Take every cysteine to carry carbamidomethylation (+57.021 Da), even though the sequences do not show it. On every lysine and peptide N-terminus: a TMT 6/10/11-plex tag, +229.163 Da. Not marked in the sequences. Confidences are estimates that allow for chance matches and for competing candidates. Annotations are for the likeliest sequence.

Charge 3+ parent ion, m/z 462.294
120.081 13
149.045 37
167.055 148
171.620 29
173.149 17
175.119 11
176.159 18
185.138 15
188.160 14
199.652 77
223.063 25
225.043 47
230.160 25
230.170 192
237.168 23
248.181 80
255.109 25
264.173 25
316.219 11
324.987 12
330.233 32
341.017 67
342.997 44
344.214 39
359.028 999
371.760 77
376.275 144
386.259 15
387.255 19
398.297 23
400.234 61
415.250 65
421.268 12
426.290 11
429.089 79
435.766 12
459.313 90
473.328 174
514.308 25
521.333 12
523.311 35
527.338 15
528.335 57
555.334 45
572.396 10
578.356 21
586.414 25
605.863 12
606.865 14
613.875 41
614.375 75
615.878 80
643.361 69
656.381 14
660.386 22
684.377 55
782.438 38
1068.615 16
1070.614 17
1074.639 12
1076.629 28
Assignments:
ion	m/z
whole tag	230.17
y2^2	237.17
a1	316.22
b1	344.21
y4^2	371.76
y1	376.28
a2	387.26
b5^2	400.23
b2	415.25
y2	473.33
y7^2	521.33
b3	528.34
y3	586.41
b4	643.36
b5-NH3	782.44
Call: NAIDRLPK
Estimated confidence: 99%
PTMs: only the fixed ones
Calculated monoisotopic mass: 1383.8604 Da
Share of listed intensity explained: 28%
Bond coverage: 7 of 7
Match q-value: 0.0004
Protein: Rho GTPase-activating protein 15 (ARHGAP15, Q53QZ3)
Taxon: Homo sapiens
Neutral mass: 1383.860 Da
Residues whose order the peaks leave open: none

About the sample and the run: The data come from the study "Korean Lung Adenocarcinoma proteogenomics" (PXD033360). The sample material stems from Homo sapiens. Sample details: material: lung tissue; clinical group: never-smoker lung adenocarcinoma without EGFR or ALK alteration; extract: tryptic peptides, high-pH reversed-phase fraction, global proteome; fraction: 6. enzyme=trypsin. These are HCD spectra acquired on Q Exactive.